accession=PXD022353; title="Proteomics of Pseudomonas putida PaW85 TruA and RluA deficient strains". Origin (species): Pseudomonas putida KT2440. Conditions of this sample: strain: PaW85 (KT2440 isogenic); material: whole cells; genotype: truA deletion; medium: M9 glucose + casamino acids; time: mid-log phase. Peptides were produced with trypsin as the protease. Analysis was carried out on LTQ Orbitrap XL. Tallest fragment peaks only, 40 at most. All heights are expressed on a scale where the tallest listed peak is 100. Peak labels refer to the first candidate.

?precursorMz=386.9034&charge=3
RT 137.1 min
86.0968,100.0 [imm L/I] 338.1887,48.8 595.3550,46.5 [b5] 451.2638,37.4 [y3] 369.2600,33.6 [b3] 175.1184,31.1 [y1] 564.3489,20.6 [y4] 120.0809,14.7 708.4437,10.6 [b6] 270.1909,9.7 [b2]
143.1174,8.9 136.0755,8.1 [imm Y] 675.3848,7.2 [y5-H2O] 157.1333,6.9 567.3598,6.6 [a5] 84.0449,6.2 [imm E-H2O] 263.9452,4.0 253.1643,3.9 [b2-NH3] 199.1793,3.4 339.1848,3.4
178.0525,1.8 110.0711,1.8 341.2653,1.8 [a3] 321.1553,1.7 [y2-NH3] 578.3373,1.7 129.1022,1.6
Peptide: LRVPELIYR
Posterior probability: 0.55
Alternatives: IRVPELLYR (prob. 0.20); LRVPELLYR (prob. 0.20)
Measured neutral mass: 1157.688 Da